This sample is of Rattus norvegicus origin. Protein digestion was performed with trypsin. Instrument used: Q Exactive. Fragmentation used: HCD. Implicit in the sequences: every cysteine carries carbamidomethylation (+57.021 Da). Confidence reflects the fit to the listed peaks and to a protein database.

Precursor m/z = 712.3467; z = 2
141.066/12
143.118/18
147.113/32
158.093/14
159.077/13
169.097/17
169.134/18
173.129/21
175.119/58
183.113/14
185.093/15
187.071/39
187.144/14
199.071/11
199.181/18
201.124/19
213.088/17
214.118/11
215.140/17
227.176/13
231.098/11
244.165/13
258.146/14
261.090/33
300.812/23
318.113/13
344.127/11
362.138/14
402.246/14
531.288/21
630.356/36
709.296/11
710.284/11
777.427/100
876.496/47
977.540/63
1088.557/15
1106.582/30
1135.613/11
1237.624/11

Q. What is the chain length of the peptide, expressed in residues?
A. Number of residues: 12.

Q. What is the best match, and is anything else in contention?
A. {"GEMETVFVENLR": "confident, 99%"}

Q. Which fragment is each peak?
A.
* 175.12 = y1
* 402.25 = y3
* 531.29 = y4
* 630.36 = y5
* 777.43 = y6
* 876.50 = y7
* 977.54 = y8
* 1106.58 = y9
* 1237.62 = y10
* 187.07 = b2
* 318.11 = b3
* 158.09 = y1-17
* 159.08 = a2
* 173.13 = TV-28 internal
* 183.11 = TV-18 internal
* 201.12 = TV internal
* 213.09 = ET-18 internal
* 231.10 = ET internal
* 261.09 = EM internal
* 344.13 = MET-18 internal
* 362.14 = MET internal